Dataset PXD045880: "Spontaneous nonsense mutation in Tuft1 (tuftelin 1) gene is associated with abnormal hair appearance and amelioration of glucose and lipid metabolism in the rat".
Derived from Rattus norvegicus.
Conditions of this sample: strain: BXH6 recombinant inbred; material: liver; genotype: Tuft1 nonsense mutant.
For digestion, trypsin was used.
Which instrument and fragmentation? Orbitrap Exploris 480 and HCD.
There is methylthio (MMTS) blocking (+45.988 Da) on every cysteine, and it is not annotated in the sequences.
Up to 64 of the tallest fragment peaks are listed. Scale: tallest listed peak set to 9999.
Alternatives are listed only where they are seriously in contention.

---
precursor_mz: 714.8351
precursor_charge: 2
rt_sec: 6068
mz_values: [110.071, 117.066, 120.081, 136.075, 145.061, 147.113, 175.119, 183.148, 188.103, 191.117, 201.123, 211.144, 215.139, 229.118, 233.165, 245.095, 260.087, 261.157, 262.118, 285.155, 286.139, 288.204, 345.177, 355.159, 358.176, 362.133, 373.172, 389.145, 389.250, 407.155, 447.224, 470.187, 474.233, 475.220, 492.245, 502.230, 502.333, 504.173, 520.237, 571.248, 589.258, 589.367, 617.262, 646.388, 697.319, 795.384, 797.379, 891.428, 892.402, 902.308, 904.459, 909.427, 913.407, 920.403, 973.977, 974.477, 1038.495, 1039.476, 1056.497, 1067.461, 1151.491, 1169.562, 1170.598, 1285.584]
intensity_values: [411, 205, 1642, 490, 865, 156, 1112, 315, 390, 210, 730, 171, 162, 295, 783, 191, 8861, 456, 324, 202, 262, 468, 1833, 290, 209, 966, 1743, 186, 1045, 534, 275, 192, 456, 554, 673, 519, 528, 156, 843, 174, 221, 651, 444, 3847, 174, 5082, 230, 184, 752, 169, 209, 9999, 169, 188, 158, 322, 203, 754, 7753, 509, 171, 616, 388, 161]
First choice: SGDLFNCGSLTIR
Posterior probability: 0.99
Precursor error: +1.3 ppm; Share of listed intensity explained: 84%; Residues the ladder does not order: S1-G2
Assignments: a2 (117.066); imm. F (120.081); b2 (145.061); y1 (175.119); int(SL) (201.123); int(LT) (215.139); int(DL) (229.118); int(LF-28) (233.165); b3 (260.087); int(LF) (261.157); int(FN) (262.118); int(GDL) (286.139); y2 (288.204); a4 (345.177); b4-18 (355.159); b4 (373.172); y3 (389.250); a5 (492.245); b5-18 (502.230); y4 (502.333); b5 (520.237); y5 (589.367); b6-17 (617.262); y6 (646.388); y7 (795.384); y8-17 (892.402); y8 (909.427); y9-18 (1038.495); y9-17 (1039.476); y9 (1056.497)